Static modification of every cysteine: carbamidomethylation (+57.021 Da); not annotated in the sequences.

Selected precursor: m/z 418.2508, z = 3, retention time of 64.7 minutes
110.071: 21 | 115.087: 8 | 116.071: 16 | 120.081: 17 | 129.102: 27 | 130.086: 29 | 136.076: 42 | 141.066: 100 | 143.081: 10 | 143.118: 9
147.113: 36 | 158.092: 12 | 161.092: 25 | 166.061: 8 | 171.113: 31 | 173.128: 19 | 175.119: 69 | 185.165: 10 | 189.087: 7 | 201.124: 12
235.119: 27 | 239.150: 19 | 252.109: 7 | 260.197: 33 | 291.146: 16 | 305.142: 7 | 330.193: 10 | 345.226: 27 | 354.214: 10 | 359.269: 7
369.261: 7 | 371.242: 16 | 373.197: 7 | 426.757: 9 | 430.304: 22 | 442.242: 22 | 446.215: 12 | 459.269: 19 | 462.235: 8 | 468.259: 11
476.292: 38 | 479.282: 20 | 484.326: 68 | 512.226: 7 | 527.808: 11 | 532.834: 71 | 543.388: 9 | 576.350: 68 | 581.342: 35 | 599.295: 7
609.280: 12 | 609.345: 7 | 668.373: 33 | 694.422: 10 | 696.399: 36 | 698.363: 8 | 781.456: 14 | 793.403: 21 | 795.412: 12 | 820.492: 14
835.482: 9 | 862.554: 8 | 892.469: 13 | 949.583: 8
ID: TSLVRPDLPVR - firm, 99%
Modified residues: none
Chemical formula: C55H97N17O16
Theoretical neutral mass: 1251.7299 Da
Explained intensity: 37%
Bonds covered: 8 of 10
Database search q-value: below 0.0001
From protein: Possible oxidoreductase (Rv0044c, P71701)
Order not shown by the fragments: P6-D7, P9-V10
Matched peaks: 158.092 = y1-NH3 | 161.092 = a2 | 175.119 = y1 | 189.087 = b2 | 354.214 = y3-NH3 | 369.261 = int LVR | 371.242 = y3 | 426.757 = y7++ | 468.259 = int VRPD | 476.292 = y8++ | 484.326 = y4 | 532.834 = y9++ | 576.350 = y10++ | 581.342 = y5-H2O | 696.399 = y6 | 835.482 = y7-NH3
Probably mixed in: TPPHNYLAVIK/3 at m/z 418.24, with 147.113 = y1 | 260.197 = y2 | 359.269 = y3 | 430.304 = y4 | 543.388 = y5 | 820.492 = y7

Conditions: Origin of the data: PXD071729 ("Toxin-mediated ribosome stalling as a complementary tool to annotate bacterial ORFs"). Source species: Mycobacterium tuberculosis H37Rv. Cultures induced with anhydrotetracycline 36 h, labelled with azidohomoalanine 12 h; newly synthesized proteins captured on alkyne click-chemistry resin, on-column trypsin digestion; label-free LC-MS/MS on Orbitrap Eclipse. Cleaved with trypsin. What were the spectra measured on? Orbitrap Eclipse.